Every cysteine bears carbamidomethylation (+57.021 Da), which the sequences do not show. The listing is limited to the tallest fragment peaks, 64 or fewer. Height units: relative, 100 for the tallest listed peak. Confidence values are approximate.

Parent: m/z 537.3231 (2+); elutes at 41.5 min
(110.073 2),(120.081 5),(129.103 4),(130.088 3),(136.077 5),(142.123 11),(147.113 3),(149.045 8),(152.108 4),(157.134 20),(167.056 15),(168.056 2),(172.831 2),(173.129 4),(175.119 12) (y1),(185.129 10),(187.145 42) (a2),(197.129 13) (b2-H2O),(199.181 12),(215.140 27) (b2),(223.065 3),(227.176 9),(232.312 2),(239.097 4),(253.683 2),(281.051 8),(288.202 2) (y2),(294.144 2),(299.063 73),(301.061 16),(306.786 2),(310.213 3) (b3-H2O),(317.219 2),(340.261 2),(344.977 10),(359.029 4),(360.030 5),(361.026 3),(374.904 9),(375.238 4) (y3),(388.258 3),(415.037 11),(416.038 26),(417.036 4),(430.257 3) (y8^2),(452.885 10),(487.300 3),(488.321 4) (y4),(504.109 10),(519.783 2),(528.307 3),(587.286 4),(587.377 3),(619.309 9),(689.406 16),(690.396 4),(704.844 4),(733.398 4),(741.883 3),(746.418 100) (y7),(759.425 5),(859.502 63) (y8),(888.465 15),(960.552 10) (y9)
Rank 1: LTIGSNLSIR, fairly confident
PTMs: none; Molecular formula: C46H84N14O15; Monoisotopic mass: 1072.6241 Da; Precursor mass error: +7.1 ppm; Residues whose order the peaks leave open: G4-N6

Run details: The sample was taken from Homo sapiens. Fragmented using HCD.